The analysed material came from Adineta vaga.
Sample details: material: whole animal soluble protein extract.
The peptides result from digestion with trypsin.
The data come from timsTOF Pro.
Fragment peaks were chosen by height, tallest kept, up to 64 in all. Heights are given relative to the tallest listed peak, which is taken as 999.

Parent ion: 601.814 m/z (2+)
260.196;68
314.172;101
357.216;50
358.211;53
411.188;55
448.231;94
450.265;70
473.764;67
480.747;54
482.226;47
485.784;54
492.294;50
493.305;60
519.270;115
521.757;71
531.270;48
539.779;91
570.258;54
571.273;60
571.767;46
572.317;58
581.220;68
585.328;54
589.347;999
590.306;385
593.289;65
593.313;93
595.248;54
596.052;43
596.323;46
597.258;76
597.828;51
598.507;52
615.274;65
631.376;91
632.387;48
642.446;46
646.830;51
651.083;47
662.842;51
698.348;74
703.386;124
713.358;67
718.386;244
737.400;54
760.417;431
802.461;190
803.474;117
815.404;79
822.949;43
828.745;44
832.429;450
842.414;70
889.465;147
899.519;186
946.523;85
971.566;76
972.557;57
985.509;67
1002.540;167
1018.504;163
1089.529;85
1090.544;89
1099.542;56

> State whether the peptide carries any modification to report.
Yes, this peptide carries carbamidomethylation on C10.

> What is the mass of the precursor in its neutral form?
Taking the proton mass 1.00728 off the m/z and then multiplying by 2 gives 1201.613 Da.

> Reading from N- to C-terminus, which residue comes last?
That is arginine (R).

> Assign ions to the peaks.
314.172,b3
448.231,y3
482.226,b5-H2O
519.270,y4
590.306,y5
593.289,precursor-NH3++
703.386,y6
760.417,y7
889.465,y8
1018.504,y9
1089.529,y10

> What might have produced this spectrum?
IAEEGIAALC[Carbamidomethyl]R, 99%

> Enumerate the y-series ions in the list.
y3, y4, y5, y6, y7, y8, y9 and y10.

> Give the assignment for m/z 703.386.
The ion at m/z 703.386 is y6, corresponding to the last 6 residues (IAALCR), charge 1+.